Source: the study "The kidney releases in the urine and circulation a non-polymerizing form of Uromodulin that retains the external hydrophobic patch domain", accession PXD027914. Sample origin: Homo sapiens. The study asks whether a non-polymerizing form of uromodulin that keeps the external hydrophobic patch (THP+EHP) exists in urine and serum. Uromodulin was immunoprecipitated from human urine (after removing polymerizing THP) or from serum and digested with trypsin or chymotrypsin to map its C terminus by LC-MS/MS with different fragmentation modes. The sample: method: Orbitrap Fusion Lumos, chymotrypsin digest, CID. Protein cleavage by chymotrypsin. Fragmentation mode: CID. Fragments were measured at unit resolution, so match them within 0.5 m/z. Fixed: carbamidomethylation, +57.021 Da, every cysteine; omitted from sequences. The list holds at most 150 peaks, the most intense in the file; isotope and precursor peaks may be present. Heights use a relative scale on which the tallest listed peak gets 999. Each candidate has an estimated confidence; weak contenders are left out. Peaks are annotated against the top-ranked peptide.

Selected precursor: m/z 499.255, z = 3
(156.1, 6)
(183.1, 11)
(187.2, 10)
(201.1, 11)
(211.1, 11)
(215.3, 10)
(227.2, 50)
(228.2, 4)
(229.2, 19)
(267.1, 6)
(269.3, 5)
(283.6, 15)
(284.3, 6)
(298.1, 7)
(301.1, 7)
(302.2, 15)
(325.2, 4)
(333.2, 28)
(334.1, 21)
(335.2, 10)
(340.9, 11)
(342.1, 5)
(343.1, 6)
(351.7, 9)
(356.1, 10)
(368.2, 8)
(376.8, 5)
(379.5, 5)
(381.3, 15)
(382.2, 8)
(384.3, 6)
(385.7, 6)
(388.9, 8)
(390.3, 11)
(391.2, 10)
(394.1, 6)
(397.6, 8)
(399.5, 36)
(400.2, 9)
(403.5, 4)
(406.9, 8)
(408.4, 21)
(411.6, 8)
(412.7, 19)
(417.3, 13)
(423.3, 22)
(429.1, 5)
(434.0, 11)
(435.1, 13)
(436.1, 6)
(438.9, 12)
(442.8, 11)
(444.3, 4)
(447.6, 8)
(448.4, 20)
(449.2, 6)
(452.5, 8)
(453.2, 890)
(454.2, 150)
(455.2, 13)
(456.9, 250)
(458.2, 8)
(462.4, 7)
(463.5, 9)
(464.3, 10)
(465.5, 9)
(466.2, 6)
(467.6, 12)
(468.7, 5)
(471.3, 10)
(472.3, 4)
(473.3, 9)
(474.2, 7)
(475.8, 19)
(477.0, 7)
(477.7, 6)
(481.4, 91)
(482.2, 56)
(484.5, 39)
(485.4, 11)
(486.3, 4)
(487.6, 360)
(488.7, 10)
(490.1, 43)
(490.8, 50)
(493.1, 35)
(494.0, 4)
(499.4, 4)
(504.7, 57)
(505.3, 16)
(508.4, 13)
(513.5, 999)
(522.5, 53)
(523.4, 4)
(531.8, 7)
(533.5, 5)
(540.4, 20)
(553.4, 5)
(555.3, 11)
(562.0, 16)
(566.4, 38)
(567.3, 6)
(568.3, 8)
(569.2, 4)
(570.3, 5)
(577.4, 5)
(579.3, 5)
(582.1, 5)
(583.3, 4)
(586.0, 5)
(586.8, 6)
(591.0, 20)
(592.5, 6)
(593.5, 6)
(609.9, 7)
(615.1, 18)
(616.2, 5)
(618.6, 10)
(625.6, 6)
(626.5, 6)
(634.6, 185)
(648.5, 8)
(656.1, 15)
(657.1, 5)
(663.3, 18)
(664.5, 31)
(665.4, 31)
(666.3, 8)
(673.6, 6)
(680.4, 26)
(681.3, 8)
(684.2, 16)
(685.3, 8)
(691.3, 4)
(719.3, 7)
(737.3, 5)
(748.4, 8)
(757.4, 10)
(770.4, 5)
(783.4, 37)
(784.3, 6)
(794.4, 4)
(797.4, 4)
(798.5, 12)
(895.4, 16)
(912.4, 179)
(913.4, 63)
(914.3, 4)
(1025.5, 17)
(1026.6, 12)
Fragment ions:
453.2	y4
227.2	y4²⁺
566.4	y5
680.4	y6
540.4	y9²⁺
634.6	y11²⁺
423.3	y11³⁺
522.5	b9²⁺
912.4	b8-H2O
456.9	b8-H2O²⁺
513.5	b9-H2O²⁺
454.2	y4 13C
567.3	y5 13C
681.3	y6 13C
Likeliest peptide: EVSTRENNLPSLH
ID confidence: almost certain
Also possible: none
Chemical formula: C62H102N20O23
Monoisotopic mass: 1494.7427 Da
Bonds covered: 5 of 12
Observed mass: 1494.743 Da
Termini: one end was not made by the enzyme